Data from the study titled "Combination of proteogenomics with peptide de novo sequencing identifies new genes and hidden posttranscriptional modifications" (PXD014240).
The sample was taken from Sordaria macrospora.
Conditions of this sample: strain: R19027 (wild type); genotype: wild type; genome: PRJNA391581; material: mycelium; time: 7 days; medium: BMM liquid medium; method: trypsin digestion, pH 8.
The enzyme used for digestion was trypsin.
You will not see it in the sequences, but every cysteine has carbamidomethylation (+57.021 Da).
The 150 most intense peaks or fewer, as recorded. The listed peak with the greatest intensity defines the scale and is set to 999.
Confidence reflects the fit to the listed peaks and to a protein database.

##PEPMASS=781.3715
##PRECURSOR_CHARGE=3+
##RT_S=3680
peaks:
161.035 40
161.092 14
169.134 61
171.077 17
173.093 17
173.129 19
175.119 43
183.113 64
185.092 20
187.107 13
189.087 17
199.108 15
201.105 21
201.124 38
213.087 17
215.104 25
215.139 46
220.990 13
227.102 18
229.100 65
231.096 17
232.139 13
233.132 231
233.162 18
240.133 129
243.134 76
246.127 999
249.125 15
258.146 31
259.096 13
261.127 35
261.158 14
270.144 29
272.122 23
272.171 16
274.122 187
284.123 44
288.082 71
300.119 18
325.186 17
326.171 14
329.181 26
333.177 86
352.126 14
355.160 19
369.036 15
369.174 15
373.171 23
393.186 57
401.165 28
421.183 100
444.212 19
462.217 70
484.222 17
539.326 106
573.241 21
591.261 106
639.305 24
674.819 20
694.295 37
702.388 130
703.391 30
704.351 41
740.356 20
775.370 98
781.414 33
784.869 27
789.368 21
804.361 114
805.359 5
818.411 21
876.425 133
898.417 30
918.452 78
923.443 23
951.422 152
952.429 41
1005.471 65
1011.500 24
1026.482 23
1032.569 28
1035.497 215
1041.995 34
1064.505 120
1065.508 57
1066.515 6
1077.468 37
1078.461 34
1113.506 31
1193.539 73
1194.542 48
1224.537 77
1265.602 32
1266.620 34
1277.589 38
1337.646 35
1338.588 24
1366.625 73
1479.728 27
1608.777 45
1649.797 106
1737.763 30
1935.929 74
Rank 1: CLPADHPSQAFLETALEEKAD (99%)
Mods: only the fixed ones; Calculated monoisotopic mass: 2341.0896 Da; Mass error: +1.3 ppm; Source protein: Amidase domain-containing protein (SMACR_07005, A0A8S8ZT19)
Labelled peaks:
- 246.127: a2
- 274.122: b2
- 876.425: y8
- 591.261: y5
- 421.183: int(PADH)
- 775.370: y7
- 333.177: y3
- 1224.537: b11
- 462.217: y4
- 1005.471: y9
- 284.123: int(PAD)
- 704.351: y6
- 1077.468: b10
- 694.295: b6
- 1337.646: b12
- 1265.602: y11
- 329.181: int(EKA)
- 1026.482: y19-17^2
- 573.241: y5-18
- 444.212: y4-18